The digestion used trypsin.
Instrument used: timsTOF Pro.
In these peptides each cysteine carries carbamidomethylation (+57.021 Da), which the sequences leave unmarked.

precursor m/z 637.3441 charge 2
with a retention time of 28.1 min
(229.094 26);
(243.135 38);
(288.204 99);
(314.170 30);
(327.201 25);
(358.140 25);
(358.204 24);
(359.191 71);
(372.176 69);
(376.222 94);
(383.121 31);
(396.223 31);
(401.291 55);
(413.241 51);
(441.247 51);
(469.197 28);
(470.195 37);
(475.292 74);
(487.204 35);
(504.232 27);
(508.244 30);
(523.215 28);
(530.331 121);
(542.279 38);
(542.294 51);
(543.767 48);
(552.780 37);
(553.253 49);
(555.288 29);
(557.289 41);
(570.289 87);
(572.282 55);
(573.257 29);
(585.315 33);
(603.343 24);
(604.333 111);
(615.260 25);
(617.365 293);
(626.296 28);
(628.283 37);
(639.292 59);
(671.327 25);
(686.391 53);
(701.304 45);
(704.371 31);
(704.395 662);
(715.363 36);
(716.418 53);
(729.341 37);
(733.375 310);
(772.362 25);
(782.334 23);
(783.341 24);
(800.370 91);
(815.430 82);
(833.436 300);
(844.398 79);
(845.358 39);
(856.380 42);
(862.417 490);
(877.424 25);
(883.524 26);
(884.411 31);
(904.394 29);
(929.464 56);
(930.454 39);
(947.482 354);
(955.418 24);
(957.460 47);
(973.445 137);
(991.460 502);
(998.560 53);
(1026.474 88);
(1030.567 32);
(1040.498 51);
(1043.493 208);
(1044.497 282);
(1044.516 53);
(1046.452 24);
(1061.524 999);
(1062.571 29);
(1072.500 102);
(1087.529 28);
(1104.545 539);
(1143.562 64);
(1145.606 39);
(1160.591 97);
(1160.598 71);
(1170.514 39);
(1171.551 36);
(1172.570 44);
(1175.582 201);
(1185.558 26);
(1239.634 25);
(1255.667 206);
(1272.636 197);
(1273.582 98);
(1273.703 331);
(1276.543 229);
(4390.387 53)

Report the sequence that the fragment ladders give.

The precursor at m/z 637.3441 with charge 2+ has a neutral mass of 1272.674 Da.

Here is the y series, read from the C-terminus and starting from water plus a proton (19.018):
y2 288.204: +269.186 = possibly L/I + R
y3 401.291: +113.087 = L/I
y4 530.331: +129.040 = E
y5 617.365: +87.034 = S
y6 704.395: +87.030 = S
y7 833.436: +129.041 = E
y8 947.482: +114.046 = N
y9 1061.524: +114.042 = N
y10 1160.591: +99.067 = V
Subtract the last y ion from the whole peptide (MH+): 113.09 = L/I

b ions, from the N-terminus, starting at a proton (1.007):
b? 327.201: +326.194 = an unresolved gap
b? 441.247: +114.046 = N
b? 570.289: +129.042 = E

From these steps alone: LVNNESSEL[gap 269.186]. Mass does not tell L from I, so L stands for either.

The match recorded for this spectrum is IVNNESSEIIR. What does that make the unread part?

269.186 = IR (calculated 269.185)
Whole peptide: calculated 1272.667 Da, measured 1272.674.

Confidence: firm, 99%
What each peak is:
229.094	int(NN)
243.135	int(EI)
288.204	y2
327.201	b3
401.291	y3
441.247	b4
530.331	y4
542.294	a5
570.289	b5
572.282	y10-NH3²⁺
617.365	y5
686.391	y6-H2O
704.395	y6
815.430	y7-H2O
833.436	y7
929.464	y8-H2O
930.454	y8-NH3
947.482	y8
1044.497	y9-NH3
1061.524	y9
1143.562	y10-NH3
1160.591	y10